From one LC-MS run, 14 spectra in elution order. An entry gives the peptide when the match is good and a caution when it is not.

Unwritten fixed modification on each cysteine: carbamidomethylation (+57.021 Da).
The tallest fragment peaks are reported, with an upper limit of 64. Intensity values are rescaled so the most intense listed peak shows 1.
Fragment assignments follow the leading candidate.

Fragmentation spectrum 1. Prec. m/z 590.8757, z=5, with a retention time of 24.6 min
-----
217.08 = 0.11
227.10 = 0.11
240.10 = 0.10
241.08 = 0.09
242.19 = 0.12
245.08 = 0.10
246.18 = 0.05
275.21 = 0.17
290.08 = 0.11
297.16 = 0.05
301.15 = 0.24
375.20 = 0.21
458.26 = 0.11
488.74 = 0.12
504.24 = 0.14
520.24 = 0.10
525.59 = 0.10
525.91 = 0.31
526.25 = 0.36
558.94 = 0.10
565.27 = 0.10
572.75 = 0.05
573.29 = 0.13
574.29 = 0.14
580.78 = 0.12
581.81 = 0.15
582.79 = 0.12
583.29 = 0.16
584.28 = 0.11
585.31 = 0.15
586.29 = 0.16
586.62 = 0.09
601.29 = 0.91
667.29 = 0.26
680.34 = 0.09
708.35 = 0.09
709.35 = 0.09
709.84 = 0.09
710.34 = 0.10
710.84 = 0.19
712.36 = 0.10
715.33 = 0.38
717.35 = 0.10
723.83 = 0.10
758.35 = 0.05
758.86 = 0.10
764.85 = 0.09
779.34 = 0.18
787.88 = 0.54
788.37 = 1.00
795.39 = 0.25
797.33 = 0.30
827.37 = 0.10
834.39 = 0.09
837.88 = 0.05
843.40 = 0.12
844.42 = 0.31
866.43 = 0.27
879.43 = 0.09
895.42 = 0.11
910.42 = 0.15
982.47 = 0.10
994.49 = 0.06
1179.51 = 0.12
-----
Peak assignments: [(375.20, "y3 +AER"), (504.24, "y4 +E"), (601.29, "y5 +P"), (301.15, "y5 2+"), (715.33, "y6 +N"), (843.40, "y7 +Q"), (764.85, "y13 2+"), (242.19, "b2 +LK"), (581.81, "b10 2+"), (710.84, "b12 2+ +EE"), (787.88, "b14 2+ +PG"), (525.59, "b14 3+"), (844.42, "b15 2+ +I"), (584.28, "y5-NH3"), (573.29, "b10-NH3 2+")]
Candidates:
#1 LKPEGQREHSEEPGICEEQNPEAER selected as M+2 | 90%
Calculated monoisotopic mass: 2947.3366 Da
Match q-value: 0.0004
From protein: Capping protein-inhibiting regulator of actin dynamics (CRACD, Q6ZU35)
Species: Homo sapiens
Measured neutral mass: 2949.342 Da (M+2 peak)
Residues whose order the peaks leave open: L1-K2, P3-S10, P13-G14, C16-E18, A23-R25

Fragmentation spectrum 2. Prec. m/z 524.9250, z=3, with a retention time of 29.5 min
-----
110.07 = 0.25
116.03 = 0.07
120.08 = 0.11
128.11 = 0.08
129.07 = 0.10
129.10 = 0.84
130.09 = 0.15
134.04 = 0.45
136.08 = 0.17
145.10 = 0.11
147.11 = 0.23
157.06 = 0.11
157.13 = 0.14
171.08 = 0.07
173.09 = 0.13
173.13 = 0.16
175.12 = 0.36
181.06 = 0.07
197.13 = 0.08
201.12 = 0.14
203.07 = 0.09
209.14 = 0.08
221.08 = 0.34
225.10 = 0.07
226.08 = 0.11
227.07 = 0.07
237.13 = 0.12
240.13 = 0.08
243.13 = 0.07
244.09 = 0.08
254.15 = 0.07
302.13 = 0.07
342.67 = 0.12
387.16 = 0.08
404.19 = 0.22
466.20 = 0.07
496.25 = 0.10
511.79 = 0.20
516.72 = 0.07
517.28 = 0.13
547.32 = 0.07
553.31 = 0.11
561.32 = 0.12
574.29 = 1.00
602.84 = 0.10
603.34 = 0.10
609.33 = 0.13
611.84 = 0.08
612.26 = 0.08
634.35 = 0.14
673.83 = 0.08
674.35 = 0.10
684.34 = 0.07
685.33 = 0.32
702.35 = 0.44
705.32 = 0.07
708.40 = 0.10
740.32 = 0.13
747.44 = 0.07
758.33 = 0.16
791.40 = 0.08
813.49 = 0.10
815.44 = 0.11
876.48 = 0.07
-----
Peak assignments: [(175.12, "y1 +R"), (404.19, "y3 +ND"), (517.28, "y4 +L"), (574.29, "y5 +G"), (702.35, "y6 +Q"), (815.44, "y7 +L"), (244.09, "b2 +(+27.99)-TN"), (758.33, "b6"), (387.16, "y3-NH3"), (684.34, "y6-H2O"), (685.33, "y6-NH3"), (342.67, "y6-H2O 2+"), (226.08, "b2-H2O"), (227.07, "b2-NH3"), (612.26, "b5-H2O"), (740.32, "b6-H2O")]
Candidates:
#1 (+27.99)-TNEKEQLQGLNDR | 80%
#2 T(+27.99)NEKEQLQGLNDR | 5%
Same sequence; the site is what is uncertain.
Measured neutral mass: 1571.753 Da

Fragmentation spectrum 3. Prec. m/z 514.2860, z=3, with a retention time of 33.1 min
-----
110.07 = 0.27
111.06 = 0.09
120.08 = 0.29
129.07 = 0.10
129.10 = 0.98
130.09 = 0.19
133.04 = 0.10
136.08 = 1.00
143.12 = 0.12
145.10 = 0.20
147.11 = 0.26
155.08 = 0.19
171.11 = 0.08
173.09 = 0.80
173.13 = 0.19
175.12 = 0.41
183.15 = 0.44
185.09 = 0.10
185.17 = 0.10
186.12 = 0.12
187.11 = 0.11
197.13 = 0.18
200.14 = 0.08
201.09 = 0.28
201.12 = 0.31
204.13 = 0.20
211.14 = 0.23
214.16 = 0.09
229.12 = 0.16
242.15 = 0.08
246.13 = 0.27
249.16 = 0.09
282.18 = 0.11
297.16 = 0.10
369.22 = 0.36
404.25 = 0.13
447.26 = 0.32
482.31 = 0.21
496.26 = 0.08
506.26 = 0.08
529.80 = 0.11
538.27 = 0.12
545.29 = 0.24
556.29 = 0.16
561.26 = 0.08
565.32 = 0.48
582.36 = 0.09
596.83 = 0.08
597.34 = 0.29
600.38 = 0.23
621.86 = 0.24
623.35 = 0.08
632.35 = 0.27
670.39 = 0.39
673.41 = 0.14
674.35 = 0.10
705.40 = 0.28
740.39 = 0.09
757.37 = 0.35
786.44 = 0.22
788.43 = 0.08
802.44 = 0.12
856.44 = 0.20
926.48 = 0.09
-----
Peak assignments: [(147.11, "y1 +K"), (204.13, "y2 +G"), (404.25, "y4 +SL"), (600.38, "y6 +PV"), (786.44, "y8 +GE"), (529.80, "y11 2+ +SGK"), (565.32, "y12 2+ +A"), (621.86, "y13 2+ +L"), (670.39, "y14 2+ +P"), (447.26, "y14 3+"), (201.09, "b2 +AE"), (129.10, "y1-H2O"), (130.09, "y1-NH3"), (186.12, "y2-H2O"), (187.11, "y2-NH3"), (582.36, "y6-H2O"), (173.09, "a2"), (282.18, "int PLA")]
Candidates:
#1 AEPLASGKGEPVSLGK selected as M+1 | 99%
Calculated monoisotopic mass: 1538.8304 Da
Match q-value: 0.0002
From protein: G protein-regulated inducer of neurite outgrowth 1 (GPRIN1, Q7Z2K8)
Species: Homo sapiens
Measured neutral mass: 1539.836 Da (M+1 peak)
Residues whose order the peaks leave open: A1-E2, S6-K8, G9-E10, P11-V12, S13-L14

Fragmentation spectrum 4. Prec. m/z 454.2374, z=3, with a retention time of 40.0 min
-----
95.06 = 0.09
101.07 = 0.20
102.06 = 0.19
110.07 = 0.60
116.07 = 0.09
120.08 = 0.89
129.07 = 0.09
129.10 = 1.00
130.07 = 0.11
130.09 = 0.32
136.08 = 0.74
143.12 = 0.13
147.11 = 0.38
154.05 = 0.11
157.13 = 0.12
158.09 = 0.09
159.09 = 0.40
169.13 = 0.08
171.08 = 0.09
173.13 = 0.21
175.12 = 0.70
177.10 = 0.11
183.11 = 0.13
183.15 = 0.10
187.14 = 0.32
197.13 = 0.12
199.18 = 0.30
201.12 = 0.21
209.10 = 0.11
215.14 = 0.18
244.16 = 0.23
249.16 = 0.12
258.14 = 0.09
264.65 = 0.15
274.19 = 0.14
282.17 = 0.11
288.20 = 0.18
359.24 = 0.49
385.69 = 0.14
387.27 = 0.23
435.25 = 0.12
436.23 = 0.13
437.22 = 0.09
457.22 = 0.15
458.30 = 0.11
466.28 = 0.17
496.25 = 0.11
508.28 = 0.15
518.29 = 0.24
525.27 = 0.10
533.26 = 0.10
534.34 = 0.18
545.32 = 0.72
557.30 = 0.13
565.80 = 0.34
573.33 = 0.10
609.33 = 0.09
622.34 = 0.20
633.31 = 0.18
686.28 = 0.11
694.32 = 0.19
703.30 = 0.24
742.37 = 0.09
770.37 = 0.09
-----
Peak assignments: [(175.12, "y1 +R"), (288.20, "y2 +L"), (359.24, "y3 +A"), (545.32, "y4 +W"), (703.30, "b7"), (158.09, "y1-NH3"), (264.65, "y4-NH3 2+"), (686.28, "b7-NH3"), (159.09, "W immonium")]
Candidates:
#1 KGN(+0.98)NSSNIWALR | 35%
#2 KGNN(+0.98)SSNIWALR | 35%
#3 KGNNSSN(+0.98)IWALR | 20%
Same sequence; the site is what is uncertain.
Measured neutral mass: 1359.690 Da

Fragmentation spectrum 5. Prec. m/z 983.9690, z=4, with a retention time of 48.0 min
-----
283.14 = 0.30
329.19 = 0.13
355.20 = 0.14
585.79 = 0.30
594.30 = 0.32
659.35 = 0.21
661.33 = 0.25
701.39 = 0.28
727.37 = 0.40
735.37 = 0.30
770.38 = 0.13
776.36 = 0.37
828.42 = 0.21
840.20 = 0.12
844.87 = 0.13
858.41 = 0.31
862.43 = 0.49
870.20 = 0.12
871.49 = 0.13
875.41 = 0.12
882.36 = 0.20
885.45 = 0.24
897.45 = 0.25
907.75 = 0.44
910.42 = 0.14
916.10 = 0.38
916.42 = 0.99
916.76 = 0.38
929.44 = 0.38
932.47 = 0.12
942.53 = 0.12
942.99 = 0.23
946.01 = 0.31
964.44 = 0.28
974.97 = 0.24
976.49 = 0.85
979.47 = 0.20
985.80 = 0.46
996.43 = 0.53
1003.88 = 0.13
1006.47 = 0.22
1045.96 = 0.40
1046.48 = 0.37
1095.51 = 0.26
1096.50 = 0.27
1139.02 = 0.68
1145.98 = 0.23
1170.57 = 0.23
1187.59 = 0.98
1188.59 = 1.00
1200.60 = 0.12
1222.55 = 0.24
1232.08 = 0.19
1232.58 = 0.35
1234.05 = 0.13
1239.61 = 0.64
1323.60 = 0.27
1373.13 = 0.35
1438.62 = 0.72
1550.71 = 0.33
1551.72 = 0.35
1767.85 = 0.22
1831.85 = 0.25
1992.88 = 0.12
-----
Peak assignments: [(701.39, "y6"), (871.49, "y8 +AV"), (942.53, "y9 +A"), (1200.60, "y11 +EE"), (1831.85, "y16"), (916.42, "y16 2+"), (996.43, "y17 2+ +C"), (1045.96, "y18 2+ +V"), (1095.51, "y19 2+ +V"), (1139.02, "y20 2+ +S"), (1232.08, "y22 2+ +SV"), (1373.13, "y25 2+ +PGQ"), (976.49, "b10"), (1187.59, "b12 +PN"), (594.30, "b12 2+"), (735.37, "b15 2+ +PGQ"), (828.42, "b17 2+ +SV"), (355.20, "y3-H2O"), (1170.57, "b12-NH3"), (585.79, "b12-NH3 2+"), (770.38, "b16-NH3 2+"), (979.47, "parent-NH3 4+"), (283.14, "int ANP"), (1188.59, "b12 13C"), (1232.58, "y22 2+ 13C")]
Candidates:
#1 GPTPQRPGANPNPGQSVSVVCPM(+15.99)EEEEEAAVAEKEPK selected as M+1 | 90%
Calculated monoisotopic mass: 3930.8364 Da
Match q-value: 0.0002
From protein: Syntaphilin (SNPH, O15079)
Species: Homo sapiens
Measured neutral mass: 3931.847 Da (M+1 peak)
Residues whose order the peaks leave open: G1-N10, P11-N12, P13-Q15, S16-V17, P22-E26, A30-V31, A32-K37

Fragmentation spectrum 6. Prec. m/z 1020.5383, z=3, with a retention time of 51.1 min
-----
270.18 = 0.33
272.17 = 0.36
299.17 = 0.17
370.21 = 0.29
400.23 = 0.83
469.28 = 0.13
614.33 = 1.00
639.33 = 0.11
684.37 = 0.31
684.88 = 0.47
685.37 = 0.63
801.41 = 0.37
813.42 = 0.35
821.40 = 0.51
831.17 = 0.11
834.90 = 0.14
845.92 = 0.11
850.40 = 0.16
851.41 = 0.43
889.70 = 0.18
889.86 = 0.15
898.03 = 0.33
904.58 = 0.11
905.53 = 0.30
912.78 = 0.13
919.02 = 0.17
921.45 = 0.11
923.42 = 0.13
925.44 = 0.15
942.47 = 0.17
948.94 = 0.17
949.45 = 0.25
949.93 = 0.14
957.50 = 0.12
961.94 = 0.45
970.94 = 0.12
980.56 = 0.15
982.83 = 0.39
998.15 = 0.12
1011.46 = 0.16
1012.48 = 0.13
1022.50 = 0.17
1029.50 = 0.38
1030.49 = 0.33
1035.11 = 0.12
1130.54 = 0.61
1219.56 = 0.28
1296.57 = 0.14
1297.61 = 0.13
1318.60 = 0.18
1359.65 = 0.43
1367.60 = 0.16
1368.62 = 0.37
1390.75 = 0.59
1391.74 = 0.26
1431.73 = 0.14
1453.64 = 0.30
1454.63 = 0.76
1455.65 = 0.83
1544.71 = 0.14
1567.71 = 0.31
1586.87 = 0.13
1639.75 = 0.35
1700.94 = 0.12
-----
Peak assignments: [(272.17, "y2 +PR"), (614.33, "y6"), (685.37, "y7 +A"), (813.42, "y8 +Q"), (942.47, "y9 +E"), (1029.50, "y10 +S"), (1130.54, "y11 +T"), (1359.65, "y13 +TQ"), (270.18, "b3 +VVA"), (980.56, "b10"), (1390.75, "b14"), (1586.87, "b16 +PV"), (925.44, "y9-NH3"), (1012.48, "y10-NH3"), (905.53, "b9-H2O")]
Candidates:
#1 VVAVNNIGRGPPSEPVLTQTSEQAPSSAPR selected as M+1 | 90%
Calculated monoisotopic mass: 3057.5843 Da
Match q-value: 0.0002
From protein: Receptor-type tyrosine-protein phosphatase delta (PTPRD, P23468)
Species: Homo sapiens
Measured neutral mass: 3058.593 Da (M+1 peak)
Residues whose order the peaks leave open: V1-A3, V4-G10, P11-E14, P15-V16, T18-Q19, P25-A28, P29-R30

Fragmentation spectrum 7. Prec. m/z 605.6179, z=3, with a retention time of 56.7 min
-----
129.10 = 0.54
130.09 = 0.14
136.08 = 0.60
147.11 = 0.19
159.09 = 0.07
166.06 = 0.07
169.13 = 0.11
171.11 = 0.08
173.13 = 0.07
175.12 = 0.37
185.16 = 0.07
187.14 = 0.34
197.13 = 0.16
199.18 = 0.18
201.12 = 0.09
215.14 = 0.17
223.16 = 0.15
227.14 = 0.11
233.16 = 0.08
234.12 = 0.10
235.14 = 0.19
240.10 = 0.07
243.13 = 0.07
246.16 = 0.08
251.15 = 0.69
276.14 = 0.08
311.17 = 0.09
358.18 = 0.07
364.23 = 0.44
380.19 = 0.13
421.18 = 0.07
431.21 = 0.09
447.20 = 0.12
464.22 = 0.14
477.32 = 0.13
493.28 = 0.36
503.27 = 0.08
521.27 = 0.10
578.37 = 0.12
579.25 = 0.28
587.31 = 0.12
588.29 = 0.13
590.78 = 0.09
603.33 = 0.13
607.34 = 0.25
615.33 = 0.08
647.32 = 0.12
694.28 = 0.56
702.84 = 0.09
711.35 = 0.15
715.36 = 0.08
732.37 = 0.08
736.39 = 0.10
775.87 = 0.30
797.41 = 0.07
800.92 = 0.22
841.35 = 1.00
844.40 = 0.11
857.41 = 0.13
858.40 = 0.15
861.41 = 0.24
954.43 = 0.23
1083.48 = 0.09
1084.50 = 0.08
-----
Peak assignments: [(175.12, "y1 +R"), (246.16, "y2 +A"), (464.22, "y3 +W(+31.99)"), (579.25, "y4 +D"), (694.28, "y5 +D"), (841.35, "y6 +F"), (421.18, "y6 2+"), (954.43, "y7 +I"), (1083.48, "y8 +E"), (276.14, "b2 +M(+15.99)K"), (503.27, "b4 +LN"), (732.37, "b6 +TQ"), (861.41, "b7 +E"), (431.21, "b7 2+"), (447.20, "y3-NH3"), (243.13, "b4-H2O 2+"), (358.18, "b6-NH3 2+"), (797.41, "b7-CH4SO"), (159.09, "W immonium")]
Candidates:
#1 M(+15.99)KLNTQEIFDDW(+31.99)AR | 90%
Calculated monoisotopic mass: 1813.8305 Da
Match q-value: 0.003
Measured neutral mass: 1813.832 Da
Residues whose order the peaks leave open: M1-K2, L3-N4, T5-Q6

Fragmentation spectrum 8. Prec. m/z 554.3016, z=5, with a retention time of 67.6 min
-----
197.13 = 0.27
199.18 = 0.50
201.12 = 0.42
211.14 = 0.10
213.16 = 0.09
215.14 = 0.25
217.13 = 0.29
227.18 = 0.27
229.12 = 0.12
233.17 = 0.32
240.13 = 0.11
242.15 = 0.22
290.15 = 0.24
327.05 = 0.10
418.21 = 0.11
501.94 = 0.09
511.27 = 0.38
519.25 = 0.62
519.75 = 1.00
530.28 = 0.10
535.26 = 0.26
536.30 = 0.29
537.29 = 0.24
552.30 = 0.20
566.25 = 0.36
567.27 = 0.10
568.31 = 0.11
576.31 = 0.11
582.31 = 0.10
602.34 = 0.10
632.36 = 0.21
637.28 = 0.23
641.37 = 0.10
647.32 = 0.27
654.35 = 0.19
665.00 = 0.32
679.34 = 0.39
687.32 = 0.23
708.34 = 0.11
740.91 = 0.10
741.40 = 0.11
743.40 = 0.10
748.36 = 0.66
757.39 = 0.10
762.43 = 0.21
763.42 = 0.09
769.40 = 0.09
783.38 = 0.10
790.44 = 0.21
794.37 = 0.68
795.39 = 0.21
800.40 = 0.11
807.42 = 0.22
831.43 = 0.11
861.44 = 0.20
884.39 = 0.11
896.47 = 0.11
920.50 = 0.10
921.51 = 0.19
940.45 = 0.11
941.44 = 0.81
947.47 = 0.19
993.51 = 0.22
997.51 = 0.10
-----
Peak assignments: [(708.34, "y5"), (920.50, "y7 +LV"), (511.27, "y8 2+ +T"), (602.34, "b11 2+"), (537.29, "b10-NH3 2+")]
Candidates:
#1 TPVSITEHPKINEWLTLVEKEM(+15.99)R selected as M+1 | 50%
#2 other | 50%
Measured neutral mass: 2766.472 Da (M+1 peak)

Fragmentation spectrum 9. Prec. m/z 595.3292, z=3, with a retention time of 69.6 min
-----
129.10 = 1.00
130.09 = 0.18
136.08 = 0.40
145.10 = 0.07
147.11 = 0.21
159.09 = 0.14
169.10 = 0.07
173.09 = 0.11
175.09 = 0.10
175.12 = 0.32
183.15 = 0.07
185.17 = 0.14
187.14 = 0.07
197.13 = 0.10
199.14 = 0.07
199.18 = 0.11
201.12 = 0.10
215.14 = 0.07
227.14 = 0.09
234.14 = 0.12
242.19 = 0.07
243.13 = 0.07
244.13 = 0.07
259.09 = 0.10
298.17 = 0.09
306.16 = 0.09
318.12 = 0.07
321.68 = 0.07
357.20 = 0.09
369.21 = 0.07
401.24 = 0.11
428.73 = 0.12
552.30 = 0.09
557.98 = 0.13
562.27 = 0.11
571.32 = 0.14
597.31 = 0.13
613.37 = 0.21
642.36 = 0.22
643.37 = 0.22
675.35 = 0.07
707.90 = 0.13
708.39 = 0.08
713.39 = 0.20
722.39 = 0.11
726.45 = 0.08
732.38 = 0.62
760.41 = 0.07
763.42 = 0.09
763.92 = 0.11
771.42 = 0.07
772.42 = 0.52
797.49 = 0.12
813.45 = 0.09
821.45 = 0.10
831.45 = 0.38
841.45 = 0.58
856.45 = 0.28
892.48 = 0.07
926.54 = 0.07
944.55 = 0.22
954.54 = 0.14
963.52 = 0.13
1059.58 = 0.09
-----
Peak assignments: [(175.12, "y1 +R"), (642.36, "y5"), (321.68, "y5 2+"), (713.39, "y6 +A"), (357.20, "y6 2+"), (841.45, "y8 +GA"), (772.42, "b8"), (571.32, "b13 2+"), (244.13, "int AAT")]
Candidates:
#1 AAATKLSEAVGAALQEPR selected as M+1 | 70%
#2 other | 30%
Measured neutral mass: 1782.966 Da (M+1 peak)

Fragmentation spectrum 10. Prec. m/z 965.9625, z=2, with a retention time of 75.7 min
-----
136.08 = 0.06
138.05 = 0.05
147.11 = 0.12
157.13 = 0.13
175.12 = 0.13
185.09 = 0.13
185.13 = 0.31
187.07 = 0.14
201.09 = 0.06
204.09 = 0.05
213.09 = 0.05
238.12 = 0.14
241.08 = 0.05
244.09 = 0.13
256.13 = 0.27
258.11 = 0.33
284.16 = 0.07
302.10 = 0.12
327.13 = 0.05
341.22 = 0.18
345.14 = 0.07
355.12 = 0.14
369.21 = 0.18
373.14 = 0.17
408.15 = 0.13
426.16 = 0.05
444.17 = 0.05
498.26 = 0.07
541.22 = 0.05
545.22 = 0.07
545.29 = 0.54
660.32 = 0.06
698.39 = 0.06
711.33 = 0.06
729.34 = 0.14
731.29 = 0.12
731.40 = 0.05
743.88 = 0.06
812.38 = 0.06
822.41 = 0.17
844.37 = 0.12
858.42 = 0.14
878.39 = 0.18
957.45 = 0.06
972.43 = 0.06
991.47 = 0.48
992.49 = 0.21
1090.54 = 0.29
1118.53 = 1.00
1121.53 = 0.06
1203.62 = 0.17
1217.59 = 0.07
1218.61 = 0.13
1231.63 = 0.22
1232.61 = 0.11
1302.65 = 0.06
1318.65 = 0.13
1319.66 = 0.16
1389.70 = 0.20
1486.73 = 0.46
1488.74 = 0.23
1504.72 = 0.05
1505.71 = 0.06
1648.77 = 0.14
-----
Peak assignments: [(147.11, "y1 +K"), (698.39, "y5"), (858.42, "y6 +C"), (1118.53, "y8 +PY"), (1231.63, "y9 +L"), (1302.65, "y10 +A"), (1389.70, "y11 +S"), (1486.73, "y12 +P"), (743.88, "y12 2+"), (187.07, "b2 +AD"), (244.09, "b3 +G"), (373.14, "b4 +E"), (444.17, "b5 +A"), (541.22, "b6 +P"), (812.38, "b9 +SAL"), (355.12, "b4-H2O"), (426.16, "b5-H2O"), (345.14, "a4"), (238.12, "int APS-H2O"), (256.13, "int APS"), (258.11, "int GEA"), (302.10, "int DGE"), (369.21, "int PSAL"), (731.29, "int PYCYF"), (844.37, "int PYCYFL"), (136.08, "Y immonium")]
Candidates:
#1 ADGEAPSALPYCYFLQK selected as M+1 | 99%
Calculated monoisotopic mass: 1928.8979 Da
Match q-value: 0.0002
From protein: Isoform 2 of Elongation factor 1-delta (EEF1D, P29692-2)
Species: Homo sapiens
Measured neutral mass: 1929.910 Da (M+1 peak)
Residues whose order the peaks leave open: A1-D2, P10-Y11, Y13-Q16

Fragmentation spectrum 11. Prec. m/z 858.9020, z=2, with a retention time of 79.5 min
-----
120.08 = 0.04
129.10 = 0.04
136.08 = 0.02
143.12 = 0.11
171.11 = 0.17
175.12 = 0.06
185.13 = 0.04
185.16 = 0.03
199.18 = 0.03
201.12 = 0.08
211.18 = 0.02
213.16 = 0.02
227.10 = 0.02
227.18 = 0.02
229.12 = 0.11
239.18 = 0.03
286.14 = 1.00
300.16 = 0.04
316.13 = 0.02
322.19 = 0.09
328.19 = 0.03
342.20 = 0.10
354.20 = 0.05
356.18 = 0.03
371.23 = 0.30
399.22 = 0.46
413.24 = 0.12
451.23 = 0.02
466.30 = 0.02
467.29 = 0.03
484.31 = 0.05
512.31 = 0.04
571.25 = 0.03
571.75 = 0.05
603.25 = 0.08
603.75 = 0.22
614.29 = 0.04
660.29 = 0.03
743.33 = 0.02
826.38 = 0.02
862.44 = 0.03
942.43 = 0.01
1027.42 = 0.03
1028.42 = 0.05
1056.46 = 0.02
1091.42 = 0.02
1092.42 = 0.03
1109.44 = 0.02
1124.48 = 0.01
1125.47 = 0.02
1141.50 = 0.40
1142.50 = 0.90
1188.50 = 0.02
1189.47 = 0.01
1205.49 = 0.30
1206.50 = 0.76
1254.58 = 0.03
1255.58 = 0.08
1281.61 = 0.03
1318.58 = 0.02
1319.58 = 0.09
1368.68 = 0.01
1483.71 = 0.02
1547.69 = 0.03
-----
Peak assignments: [(175.12, "y1 +R"), (322.19, "y2 +F"), (451.23, "y3 +E"), (614.29, "y4 +Y"), (743.33, "y5 +E"), (1205.49, "y8 +PW(+31.99)M(+15.99)"), (603.25, "y8 2+"), (1318.58, "y9 +I"), (171.11, "b2 +AV"), (286.14, "b3 +D"), (399.22, "b4 +L"), (512.31, "b5 +I"), (1091.42, "y7-NH3"), (1141.50, "y8-CH4SO"), (571.25, "y8-CH4SO 2+"), (1254.58, "y9-CH4SO"), (143.12, "a2"), (371.23, "a4"), (484.31, "a5"), (328.19, "int VDL"), (342.20, "int DLI"), (120.08, "F immonium"), (136.08, "Y immonium"), (1092.42, "y7-NH3 13C")]
Candidates:
#1 AVDLIPW(+31.99)M(+15.99)EYEFR | 90%
Calculated monoisotopic mass: 1715.7865 Da
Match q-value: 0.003
Measured neutral mass: 1715.789 Da
Residues whose order the peaks leave open: A1-V2, P6-M8

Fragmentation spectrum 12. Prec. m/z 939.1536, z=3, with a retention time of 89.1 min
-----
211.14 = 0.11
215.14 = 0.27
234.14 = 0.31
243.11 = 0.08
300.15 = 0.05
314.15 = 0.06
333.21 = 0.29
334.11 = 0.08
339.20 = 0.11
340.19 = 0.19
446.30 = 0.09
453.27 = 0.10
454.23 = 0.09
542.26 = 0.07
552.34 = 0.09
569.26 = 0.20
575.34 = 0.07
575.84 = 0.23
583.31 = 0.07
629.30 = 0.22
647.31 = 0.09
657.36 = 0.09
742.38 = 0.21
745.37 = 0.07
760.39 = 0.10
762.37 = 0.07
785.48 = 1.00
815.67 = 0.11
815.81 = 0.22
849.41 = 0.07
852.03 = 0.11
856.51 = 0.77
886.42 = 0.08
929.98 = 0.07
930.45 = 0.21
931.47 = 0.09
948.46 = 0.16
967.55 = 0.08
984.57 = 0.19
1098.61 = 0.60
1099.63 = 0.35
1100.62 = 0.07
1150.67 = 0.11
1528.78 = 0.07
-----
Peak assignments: [(234.14, "y2 +SK"), (333.21, "y3 +V"), (446.30, "y4 +I"), (575.34, "y5 +E"), (785.48, "y7 +PL"), (856.51, "y8 +A"), (984.57, "y9 +Q"), (1098.61, "y10 +N"), (1528.78, "y14"), (215.14, "b2 +TL"), (647.31, "b6"), (760.39, "b7 +L"), (967.55, "y9-NH3"), (583.31, "b6-CH4SO"), (629.30, "b6-H2O"), (742.38, "b7-H2O"), (930.45, "b9-H2O"), (211.14, "int PL"), (243.11, "int NQ"), (314.15, "int NQA"), (334.11, "int DM(+15.99)A"), (339.20, "int PLQ"), (340.19, "int PLE"), (453.27, "int PLEI"), (454.23, "int PLQD"), (552.34, "int PLEIV")]
Candidates:
#1 TLVDM(+15.99)ALTSPLQDDSINQAPLEIVSK selected as M+1 | 95%
Calculated monoisotopic mass: 2813.4368 Da
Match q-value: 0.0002
Measured neutral mass: 2814.439 Da (M+1 peak)
Residues whose order the peaks leave open: T1-L2, V3-A6, T8-Q12, D13-I16, P20-L21, S25-K26

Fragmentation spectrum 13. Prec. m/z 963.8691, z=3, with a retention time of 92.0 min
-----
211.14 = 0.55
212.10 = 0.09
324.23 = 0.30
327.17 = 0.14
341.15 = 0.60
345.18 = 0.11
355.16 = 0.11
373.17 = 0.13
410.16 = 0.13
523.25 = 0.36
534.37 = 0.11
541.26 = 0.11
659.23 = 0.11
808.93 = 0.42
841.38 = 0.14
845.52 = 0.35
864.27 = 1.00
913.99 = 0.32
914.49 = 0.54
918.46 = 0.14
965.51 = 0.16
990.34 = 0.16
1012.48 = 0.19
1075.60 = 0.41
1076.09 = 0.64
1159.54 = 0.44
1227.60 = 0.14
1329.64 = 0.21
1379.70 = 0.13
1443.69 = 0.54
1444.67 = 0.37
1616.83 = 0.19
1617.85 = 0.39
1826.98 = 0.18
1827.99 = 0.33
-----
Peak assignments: [(845.52, "y7"), (1616.83, "y14"), (808.93, "y14 2+"), (1826.98, "y16 +PI"), (913.99, "y16 2+"), (1075.60, "y19 2+ +PII"), (914.49, "y16 2+ 13C"), (1076.09, "y19 2+ 13C"), (1827.99, "y16 13C")]
Candidates:
#1 VVPNESIPIIPIPDDMEAIPVKQFVK selected as M+1 | 60%
#2 other | 40%
Measured neutral mass: 2888.585 Da (M+1 peak)

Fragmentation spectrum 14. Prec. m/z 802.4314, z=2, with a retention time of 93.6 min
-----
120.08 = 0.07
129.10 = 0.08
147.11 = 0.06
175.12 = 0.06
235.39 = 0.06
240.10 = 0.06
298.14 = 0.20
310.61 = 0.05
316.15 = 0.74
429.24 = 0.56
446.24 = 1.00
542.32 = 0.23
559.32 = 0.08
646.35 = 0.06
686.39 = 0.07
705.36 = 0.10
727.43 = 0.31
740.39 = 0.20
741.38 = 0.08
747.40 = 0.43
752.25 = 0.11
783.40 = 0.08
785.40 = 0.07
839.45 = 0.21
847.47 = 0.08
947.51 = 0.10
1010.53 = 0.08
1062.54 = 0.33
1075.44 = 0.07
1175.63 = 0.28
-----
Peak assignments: [(175.12, "y1 +R"), (446.24, "y4 +PSS"), (559.32, "y5 +I"), (646.35, "y6 +S"), (747.40, "y7 +T"), (947.51, "y9 +TV"), (1062.54, "y10 +D"), (1175.63, "y11 +L"), (316.15, "b3 +(+27.99)-SSL"), (429.24, "b4 +L"), (542.32, "b5 +L"), (298.14, "b3-H2O"), (740.39, "b7-H2O"), (839.45, "b8-H2O")]
Candidates:
#1 (+27.99)-SSLLLDTVTSIPSSR | 80%
#2 other | 20%
Measured neutral mass: 1602.848 Da

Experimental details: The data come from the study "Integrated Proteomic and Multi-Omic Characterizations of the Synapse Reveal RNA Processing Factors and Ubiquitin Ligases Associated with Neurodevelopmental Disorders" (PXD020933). The study covers Homo sapiens and Mus musculus. PSD fractionation (sucrose/Triton/deoxycholate) or antibody immunoprecipitation from cortex lysate; SDS-PAGE, gel slices trypsin-digested, peptides extracted, stage-tip desalting; nanoLC (EASY-nLC1200) on Q Exactive Plus Orbitrap. Conditions of this sample: strain: hiPSC-derived induced neurons; material: induced neurons; time: 3 weeks; extract: postsynaptic density fraction. Digest: trypsin. The technique used to fragment the peptides was HCD.